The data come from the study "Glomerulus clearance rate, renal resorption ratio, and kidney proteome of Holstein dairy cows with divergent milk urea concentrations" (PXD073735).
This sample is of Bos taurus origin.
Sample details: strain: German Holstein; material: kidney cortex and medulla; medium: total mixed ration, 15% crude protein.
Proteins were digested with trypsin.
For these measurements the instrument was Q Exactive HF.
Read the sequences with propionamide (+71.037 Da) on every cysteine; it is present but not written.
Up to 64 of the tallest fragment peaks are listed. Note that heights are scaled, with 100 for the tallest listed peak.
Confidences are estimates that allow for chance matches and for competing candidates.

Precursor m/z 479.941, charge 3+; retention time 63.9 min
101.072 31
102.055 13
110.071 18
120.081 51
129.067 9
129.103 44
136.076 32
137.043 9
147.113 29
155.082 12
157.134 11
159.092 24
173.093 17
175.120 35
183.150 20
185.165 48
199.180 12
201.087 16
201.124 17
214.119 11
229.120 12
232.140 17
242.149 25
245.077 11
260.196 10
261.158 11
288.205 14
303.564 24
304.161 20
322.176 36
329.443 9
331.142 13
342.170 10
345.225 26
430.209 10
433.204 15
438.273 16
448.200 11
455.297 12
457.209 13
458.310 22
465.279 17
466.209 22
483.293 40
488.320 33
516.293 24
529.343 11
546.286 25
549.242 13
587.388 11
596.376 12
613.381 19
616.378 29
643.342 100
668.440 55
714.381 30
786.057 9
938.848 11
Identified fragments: 175.120 y1+, 304.161 y2+, 433.204 y3+, 546.286 y4+, 643.342 y5+, 322.176 y5++, 714.381 y6+, 242.149 b2+, 483.293 b5+, 596.376 b6+, 465.279 b5-H2O+, 101.072 a1+, 455.297 a5+, 102.055 imm. E
Sequences that fit:
1) QLAGILQAPLEER, high
Calculated mass: 1436.7987 Da
Explained intensity: 33%
Bond coverage: 9 of 12
Organism: Bos taurus
Precursor neutral mass: 1436.801 Da